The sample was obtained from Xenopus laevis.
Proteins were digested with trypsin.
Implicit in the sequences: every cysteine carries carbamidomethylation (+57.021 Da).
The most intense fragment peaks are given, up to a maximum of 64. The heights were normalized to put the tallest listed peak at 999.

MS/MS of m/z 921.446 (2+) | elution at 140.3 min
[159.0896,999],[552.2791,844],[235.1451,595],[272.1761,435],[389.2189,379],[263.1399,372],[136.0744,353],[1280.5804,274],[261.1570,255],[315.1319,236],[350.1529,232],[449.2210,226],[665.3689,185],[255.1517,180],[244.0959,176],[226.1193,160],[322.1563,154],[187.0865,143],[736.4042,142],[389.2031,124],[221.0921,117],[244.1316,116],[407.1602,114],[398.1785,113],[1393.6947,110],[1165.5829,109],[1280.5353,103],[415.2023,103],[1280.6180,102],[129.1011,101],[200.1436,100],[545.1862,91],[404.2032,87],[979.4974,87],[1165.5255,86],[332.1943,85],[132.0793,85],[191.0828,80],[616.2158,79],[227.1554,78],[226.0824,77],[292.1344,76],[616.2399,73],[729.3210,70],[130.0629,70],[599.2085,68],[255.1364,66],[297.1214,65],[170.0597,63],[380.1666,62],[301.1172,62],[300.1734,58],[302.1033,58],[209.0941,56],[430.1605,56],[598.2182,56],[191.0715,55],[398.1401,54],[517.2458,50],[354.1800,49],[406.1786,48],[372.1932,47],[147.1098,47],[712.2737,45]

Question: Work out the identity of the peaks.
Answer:
261.16 y2 +NK
332.19 y3 +A
389.22 y4 +G
552.28 y5 +Y
665.37 y6 +I
736.40 y7 +A
979.50 y9 +NE
1280.58 y12 +DGE
263.14 b2 +VY
449.22 b3 +W
129.10 y1-H2O
244.13 y2-NH3
372.19 y4-NH3
235.15 a2
221.09 YG internal
226.08 EN-H2O internal
244.10 EN internal
272.18 WI-CO internal
292.13 YGA internal
297.12 NEA-H2O internal
300.17 WI internal
301.12 GEN internal
302.10 DGE internal
315.13 NEA internal
322.16 YW-CO internal
350.15 YW internal
406.18 YGAN internal
415.20 WID internal
430.16 GENE internal
136.07 imm. Y
159.09 imm. W

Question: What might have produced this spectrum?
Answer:
* VYWIDGENEAIYGANK, probability 0.99

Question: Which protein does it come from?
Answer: Very low-density lipoprotein receptor isoform X1 (vldlr.L, A0A1L8HY46), residues 658 to 673 (other genes whose proteins hold it: 2).

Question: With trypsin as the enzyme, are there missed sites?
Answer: None were missed.

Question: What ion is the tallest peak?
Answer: m/z: 159.0896 | Ion: imm. W | Description: the immonium ion of tryptophan

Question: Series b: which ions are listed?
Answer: b2 and b3.